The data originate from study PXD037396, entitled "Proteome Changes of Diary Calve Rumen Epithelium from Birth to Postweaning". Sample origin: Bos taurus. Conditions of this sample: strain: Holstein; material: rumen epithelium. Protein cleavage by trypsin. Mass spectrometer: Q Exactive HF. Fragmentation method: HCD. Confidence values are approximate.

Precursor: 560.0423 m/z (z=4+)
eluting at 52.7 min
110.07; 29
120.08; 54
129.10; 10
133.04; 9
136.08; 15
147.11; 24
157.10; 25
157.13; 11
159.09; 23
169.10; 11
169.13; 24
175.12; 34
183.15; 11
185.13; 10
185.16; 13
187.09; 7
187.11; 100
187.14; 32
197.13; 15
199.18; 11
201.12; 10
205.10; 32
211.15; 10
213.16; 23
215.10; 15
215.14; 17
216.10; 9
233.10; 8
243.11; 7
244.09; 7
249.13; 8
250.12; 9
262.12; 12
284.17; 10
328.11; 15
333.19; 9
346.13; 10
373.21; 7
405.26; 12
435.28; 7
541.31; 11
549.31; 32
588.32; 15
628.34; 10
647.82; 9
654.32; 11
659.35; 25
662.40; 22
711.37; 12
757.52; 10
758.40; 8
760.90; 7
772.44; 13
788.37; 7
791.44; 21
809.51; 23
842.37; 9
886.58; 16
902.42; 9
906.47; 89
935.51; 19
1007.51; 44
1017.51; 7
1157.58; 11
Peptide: DVFNQLLIHAALNC[Carbamidomethyl]SSGLHK [confident, 99%]
Formula: C98H157N29O29S | Backbone bonds with an ion: 10 of 19
Assigned peaks: 110.07 [Imm-H], 120.08 [Imm-F], 129.10 [y1-H2O], 133.04 [Imm-C(cam)], 147.11 [y1], 187.11 [a2], 215.10 [b2], 284.17 [y2], 435.28 [int(LIHA)], 541.31 [y5], 628.34 [y6], 647.82 [y12 2+], 760.90 [y14 2+], 788.37 [y7], 902.42 [y8], 1157.58 [y11]